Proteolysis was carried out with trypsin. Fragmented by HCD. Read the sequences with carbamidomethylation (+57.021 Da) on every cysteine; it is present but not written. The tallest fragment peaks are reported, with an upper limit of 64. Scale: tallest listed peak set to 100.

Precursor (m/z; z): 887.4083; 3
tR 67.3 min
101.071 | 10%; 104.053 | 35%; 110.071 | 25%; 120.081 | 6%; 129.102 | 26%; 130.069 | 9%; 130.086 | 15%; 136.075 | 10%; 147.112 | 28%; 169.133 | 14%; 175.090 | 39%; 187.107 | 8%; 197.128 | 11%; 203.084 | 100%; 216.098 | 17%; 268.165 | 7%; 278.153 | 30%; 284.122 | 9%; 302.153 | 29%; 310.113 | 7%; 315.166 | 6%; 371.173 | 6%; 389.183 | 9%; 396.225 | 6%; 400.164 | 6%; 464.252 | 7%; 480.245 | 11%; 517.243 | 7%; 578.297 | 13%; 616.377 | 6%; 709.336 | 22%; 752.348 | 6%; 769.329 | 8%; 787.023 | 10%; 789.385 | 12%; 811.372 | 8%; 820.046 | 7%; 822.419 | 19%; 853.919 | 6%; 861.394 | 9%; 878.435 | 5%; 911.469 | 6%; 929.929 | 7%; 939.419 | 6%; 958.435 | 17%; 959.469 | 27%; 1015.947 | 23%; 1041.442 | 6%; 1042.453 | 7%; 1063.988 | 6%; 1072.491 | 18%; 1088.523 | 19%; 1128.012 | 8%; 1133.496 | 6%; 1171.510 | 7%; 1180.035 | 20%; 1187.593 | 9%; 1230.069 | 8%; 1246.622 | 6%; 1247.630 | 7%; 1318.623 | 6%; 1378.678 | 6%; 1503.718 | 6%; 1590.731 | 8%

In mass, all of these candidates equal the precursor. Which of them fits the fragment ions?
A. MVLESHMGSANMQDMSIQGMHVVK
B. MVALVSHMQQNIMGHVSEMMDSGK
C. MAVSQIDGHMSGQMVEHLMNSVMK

C = MAVSQIDGHMSGQMVEHLMNSVMK. Matches among the b and y ions: 3 for A, 4 for B and 23 for C.

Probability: 99%
Fragment matches: 147.112 = y_1, 278.153 = y_2, 464.252 = y_4, 578.297 = y_5, 709.336 = y_6, 822.419 = y_7, 959.469 = y_8, 480.245 = y_8^2, 1088.523 = y_9, 1187.593 = y_10, 1318.623 = y_11, 1503.718 = y_13, 1590.731 = y_14, 861.394 = y_15^2, 929.929 = y_16^2, 958.435 = y_17^2, 1015.947 = y_18^2, 1072.491 = y_19^2, 1180.035 = y_21^2, 787.023 = y_21^3, 820.046 = y_22^3, 203.084 = b_2, 302.153 = b_3, 389.183 = b_4, 517.243 = b_5, 129.102 = y_1-18, 130.086 = y_1-17, 1128.012 = y_20-17^2, 1171.510 = y_21-17^2, 371.173 = b_4-18, 1133.496 = b_21-18^2, 175.090 = a_2, 187.107 = int VS, 216.098 = int SQ, 310.113 = int DGH, 315.166 = int VSQ, 101.071 = Imm-Q, 104.053 = Imm-M, 110.071 = Imm-H